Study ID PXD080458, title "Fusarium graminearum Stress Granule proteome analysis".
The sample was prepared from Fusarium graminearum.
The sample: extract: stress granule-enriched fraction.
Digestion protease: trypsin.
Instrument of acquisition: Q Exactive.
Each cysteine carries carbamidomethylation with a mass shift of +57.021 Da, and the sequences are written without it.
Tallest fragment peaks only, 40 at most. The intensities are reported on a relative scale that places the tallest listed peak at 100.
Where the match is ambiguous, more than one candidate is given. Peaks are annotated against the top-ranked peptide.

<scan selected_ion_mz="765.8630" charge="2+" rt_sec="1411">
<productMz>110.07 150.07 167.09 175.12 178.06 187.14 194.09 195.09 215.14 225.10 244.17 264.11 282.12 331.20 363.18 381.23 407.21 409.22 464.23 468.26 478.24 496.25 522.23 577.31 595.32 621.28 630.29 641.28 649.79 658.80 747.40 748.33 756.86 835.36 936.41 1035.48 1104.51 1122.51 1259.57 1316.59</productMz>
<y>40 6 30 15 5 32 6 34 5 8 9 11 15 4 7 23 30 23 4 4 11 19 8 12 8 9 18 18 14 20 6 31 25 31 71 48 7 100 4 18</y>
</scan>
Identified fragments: y10 at 1122.51, y8 at 936.41, y9 at 1035.48, imm H at 110.07, GH internal at 195.09, a2 at 187.14, y7 at 835.36, y6 at 748.33, GH-CO internal at 167.09, y3 at 407.21, p-H2O++ at 756.86, b4 at 409.22, a4 at 381.23, y12++ at 658.80, b5 at 496.25, y12 at 1316.59, y11++ at 630.29, y1 at 175.12, GHS internal at 282.12, y12-H2O++ at 649.79, b6-H2O at 577.31, GHS-H2O internal at 264.11, b5-H2O at 478.24, a3 at 244.17, y11-H2O++ at 621.28, HS internal at 225.10, b6 at 595.32, y4 at 522.23, y10-H2O at 1104.51, b2 at 215.14, y11 at 1259.57, a5 at 468.26
Top candidate: TIGHSVTSPEDTMR
Chance of being right: 99%
Calculated monoisotopic mass: 1529.7144 Da; Precursor mass error: -1.9 ppm; Explained intensity: 93%; Cleavages seen: 10 of 13; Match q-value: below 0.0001; Source protein: Phosphomannomutase (FUG_LOCUS425964, A0A2H3HBP2); Residues: 249-262; Protein's organism: Gibberella zeae; Order not shown by the fragments: T1-I2, P9-E10, T12-M13